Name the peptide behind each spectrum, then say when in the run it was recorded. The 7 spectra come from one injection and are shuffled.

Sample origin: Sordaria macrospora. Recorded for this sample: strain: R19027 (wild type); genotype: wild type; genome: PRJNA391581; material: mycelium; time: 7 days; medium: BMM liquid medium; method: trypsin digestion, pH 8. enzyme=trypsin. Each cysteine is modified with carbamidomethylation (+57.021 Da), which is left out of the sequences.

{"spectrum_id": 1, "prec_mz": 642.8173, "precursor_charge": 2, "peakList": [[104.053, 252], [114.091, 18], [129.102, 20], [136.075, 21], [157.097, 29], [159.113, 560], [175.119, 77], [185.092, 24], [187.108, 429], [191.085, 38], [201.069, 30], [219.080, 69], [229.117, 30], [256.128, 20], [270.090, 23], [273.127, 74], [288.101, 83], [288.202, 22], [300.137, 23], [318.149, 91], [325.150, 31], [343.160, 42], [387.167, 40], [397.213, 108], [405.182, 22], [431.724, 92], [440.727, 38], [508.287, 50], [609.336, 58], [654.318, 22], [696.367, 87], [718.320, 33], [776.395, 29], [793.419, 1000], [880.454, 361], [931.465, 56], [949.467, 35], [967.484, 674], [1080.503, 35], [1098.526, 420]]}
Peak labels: 175.12 [y1] | 288.20 [y2] | 508.29 [y4] | 609.34 [y5] | 696.37 [y6] | 793.42 [y7] | 397.21 [y7(2+)] | 880.45 [y8] | 440.73 [y8(2+)] | 967.48 [y9] | 1098.53 [y10] | 187.11 [b2] | 318.15 [b3] | 405.18 [b4] | 776.40 [y7-NH3] | 431.72 [y8-H2O(2+)] | 949.47 [y9-H2O] | 300.14 [b3-H2O] | 387.17 [b4-H2O] | 159.11 [a2] | 157.10 [internal SP-CO] | 185.09 [internal SP] | 191.09 [internal MS-CO] | 201.07 [internal MS-H2O] | 219.08 [internal MS] | 343.16 [internal PSTG] | 104.05 [Imm-M] | 136.08 [Imm-Y]
Proposed sequence: SVMSSPSTGYIR
Estimated probability: 99%
Recorded at 31.5 min

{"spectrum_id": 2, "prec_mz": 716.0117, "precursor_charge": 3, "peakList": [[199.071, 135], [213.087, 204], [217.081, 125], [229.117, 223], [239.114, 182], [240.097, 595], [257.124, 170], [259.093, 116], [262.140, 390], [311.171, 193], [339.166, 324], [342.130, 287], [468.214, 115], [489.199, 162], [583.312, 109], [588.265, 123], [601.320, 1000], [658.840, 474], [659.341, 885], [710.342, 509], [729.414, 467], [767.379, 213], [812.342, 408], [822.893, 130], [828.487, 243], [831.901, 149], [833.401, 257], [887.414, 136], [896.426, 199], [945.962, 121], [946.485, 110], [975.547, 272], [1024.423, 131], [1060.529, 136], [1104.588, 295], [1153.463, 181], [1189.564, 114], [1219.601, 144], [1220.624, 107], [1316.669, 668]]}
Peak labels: 262.14 [y2] | 601.32 [y5] | 729.41 [y6] | 828.49 [y7] | 975.55 [y8] | 1104.59 [y9] | 1316.67 [y11] | 658.84 [y11(2+)] | 257.12 [b2] | 583.31 [y5-H2O] | 822.89 [y14-NH3(2+)] | 887.41 [y15-NH3(2+)] | 239.11 [b2-H2O] | 240.10 [b2-NH3] | 339.17 [b3-NH3] | 468.21 [b4-NH3] | 812.34 [b7-H2O] | 1024.42 [b9-H2O] | 1153.46 [b10-H2O] | 710.34 [precursor-NH3(3+)] | 199.07 [internal ES-H2O] | 213.09 [internal PD] | 217.08 [internal ES] | 229.12 [internal VE] | 259.09 [internal EE] | 342.13 [internal EPD] | 489.20 [internal PDEF] | 588.27 [internal PDEFV]
Proposed sequence: QQVEESEPDEFVKPLEDK
Estimated probability: 99%
Recorded at 46.3 min

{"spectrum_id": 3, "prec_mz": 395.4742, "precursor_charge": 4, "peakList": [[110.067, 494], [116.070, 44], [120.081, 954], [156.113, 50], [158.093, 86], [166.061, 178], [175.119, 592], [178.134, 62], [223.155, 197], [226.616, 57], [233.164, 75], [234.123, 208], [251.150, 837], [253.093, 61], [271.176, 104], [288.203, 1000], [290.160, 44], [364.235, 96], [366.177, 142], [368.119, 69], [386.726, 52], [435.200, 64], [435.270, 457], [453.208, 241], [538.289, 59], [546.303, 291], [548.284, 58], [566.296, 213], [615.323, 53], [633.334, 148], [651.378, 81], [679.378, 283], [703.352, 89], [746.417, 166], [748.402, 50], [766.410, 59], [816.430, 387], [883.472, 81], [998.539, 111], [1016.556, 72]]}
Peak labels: 175.12 [y1] | 288.20 [y2] | 435.27 [y3] | 251.15 [b2] | 366.18 [b3] | 453.21 [b4] | 566.30 [b5] | 679.38 [b6] | 816.43 [b7] | 1016.56 [b9] | 158.09 [y1-NH3] | 271.18 [y2-NH3] | 546.30 [y4-NH3] | 633.33 [y5-NH3] | 746.42 [y6-NH3] | 883.47 [y7-NH3] | 435.20 [b4-H2O] | 548.28 [b5-H2O] | 998.54 [b9-H2O] | 223.16 [a2] | 651.38 [a6] | 253.09 [internal HD] | 364.24 [internal LLH] | 120.08 [Imm-F]
Proposed sequence: LHDSLLHLSQFLR
Estimated probability: 99%
Recorded at 58.2 min

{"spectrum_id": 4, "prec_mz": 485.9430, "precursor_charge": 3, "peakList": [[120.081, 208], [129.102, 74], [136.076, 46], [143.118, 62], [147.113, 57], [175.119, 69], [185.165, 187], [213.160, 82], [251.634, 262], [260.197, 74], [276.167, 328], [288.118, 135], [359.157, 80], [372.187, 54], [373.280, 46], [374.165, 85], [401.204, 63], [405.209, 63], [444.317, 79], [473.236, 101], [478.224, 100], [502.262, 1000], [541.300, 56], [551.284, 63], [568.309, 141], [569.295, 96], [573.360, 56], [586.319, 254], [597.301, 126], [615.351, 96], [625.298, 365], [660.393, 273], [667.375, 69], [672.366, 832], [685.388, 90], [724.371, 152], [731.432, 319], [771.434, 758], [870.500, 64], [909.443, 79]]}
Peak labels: 175.12 [y1] | 276.17 [y2] | 405.21 [y3] | 502.26 [y4] | 251.63 [y4(2+)] | 615.35 [y5] | 672.37 [y6] | 771.43 [y7] | 870.50 [y8] | 213.16 [b2] | 586.32 [b6] | 685.39 [b7] | 568.31 [b6-H2O] | 569.30 [b6-NH3] | 667.38 [b7-H2O] | 185.17 [a2] | 372.19 [internal SNAV] | 374.17 [internal TSNA]
Proposed sequence: VLTSNAVVGLPETR
Estimated probability: 99%
Probably co-isolated: KYDAFVASEALIK (3+, m/z 485.60): 147.11 [y1] | 260.20 [y2] | 373.28 [y3] | 444.32 [y4] | 573.36 [y5] | 625.30 [b5] | 660.39 [y6] | 731.43 [y7]
Recorded at 49.2 min

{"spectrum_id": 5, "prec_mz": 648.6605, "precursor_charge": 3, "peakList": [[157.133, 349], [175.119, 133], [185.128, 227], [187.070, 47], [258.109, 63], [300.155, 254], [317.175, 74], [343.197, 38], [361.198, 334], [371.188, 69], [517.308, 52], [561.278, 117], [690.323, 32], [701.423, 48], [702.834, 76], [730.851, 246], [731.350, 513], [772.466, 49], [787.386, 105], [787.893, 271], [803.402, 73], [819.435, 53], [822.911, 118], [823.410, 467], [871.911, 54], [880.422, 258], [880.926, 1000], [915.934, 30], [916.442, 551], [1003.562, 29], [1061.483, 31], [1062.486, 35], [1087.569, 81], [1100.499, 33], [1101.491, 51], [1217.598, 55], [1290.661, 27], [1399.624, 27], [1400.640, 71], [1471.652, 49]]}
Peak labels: 175.12 [y1] | 361.20 [y2] | 561.28 [y4] | 690.32 [y5] | 803.40 [y6] | 1061.48 [y8] | 1217.60 [y9] | 730.85 [y11(2+)] | 787.39 [y12(2+)] | 822.91 [y13(2+)] | 880.42 [y14(2+)] | 915.93 [y15(2+)] | 185.13 [b2] | 300.16 [b3] | 371.19 [b4] | 871.91 [y14-NH3(2+)] | 157.13 [a2] | 343.20 [a4] | 187.07 [internal AD] | 258.11 [internal ADA] | 1062.49 [y8 M+1]
Proposed sequence: LADALGWREELEAEWR
Estimated probability: 99%
Recorded at 68.8 min

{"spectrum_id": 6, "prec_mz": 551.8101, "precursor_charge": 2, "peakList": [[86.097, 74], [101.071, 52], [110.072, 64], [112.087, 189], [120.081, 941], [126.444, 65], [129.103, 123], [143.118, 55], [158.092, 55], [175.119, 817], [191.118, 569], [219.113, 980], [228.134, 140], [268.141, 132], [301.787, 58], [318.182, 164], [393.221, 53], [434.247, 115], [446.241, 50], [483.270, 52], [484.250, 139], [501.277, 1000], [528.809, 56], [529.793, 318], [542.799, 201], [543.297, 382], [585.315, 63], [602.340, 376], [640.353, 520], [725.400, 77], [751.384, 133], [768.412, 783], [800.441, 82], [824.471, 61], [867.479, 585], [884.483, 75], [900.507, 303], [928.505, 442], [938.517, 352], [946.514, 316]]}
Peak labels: 175.12 [y1] | 501.28 [y4] | 393.22 [y6(2+)] | 219.11 [b2] | 318.18 [b3] | 446.24 [b4] | 602.34 [b5] | 800.44 [b7] | 928.51 [b8] | 158.09 [y1-NH3] | 483.27 [y4-H2O] | 484.25 [y4-NH3] | 640.35 [y5-NH3] | 768.41 [y6-NH3] | 867.48 [y7-NH3] | 434.25 [y7-NH3(2+)] | 938.52 [y8-NH3] | 585.32 [b5-NH3] | 191.12 [a2] | 900.51 [a8] | 542.80 [precursor-H2O(2+)] | 543.30 [precursor-NH3(2+)] | 228.13 [internal VQ] | 101.07 [Imm-Q] | 112.09 [Imm-R-NH3] | 120.08 [Imm-F]
Proposed sequence: FAVQRPTQR
Estimated probability: 99%
Recorded at 9.7 min

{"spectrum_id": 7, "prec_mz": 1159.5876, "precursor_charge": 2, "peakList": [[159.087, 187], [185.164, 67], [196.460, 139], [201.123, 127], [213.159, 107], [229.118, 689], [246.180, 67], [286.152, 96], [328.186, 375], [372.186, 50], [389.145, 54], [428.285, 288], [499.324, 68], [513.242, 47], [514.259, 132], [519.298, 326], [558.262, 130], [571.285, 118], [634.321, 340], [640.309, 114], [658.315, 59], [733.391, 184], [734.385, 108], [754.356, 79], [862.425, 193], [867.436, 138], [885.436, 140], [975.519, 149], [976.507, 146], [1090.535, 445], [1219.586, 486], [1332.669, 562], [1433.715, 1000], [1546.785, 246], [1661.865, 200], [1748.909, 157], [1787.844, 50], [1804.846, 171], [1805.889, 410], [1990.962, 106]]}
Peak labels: 246.18 [y2] | 519.30 [y4] | 634.32 [y5] | 733.39 [y6] | 862.43 [y7] | 975.52 [y8] | 1090.54 [y9] | 1219.59 [y10] | 1332.67 [y11] | 1433.72 [y12] | 1546.79 [y13] | 1990.96 [y17] | 229.12 [b2] | 328.19 [b3] | 514.26 [b4] | 571.29 [b5] | 658.32 [b6] | 885.44 [b8] | 1787.84 [y16-NH3] | 640.31 [b6-H2O] | 754.36 [b7-H2O] | 867.44 [b8-H2O] | 201.12 [a2] | 185.16 [internal LV-CO] | 213.16 [internal LV] | 286.15 [internal VW] | 372.19 [internal GSNL] | 389.15 [internal DCL]
Proposed sequence: VEVWGSNLTLEDLEVDCLVK
Estimated probability: 99%
Recorded at 95.2 min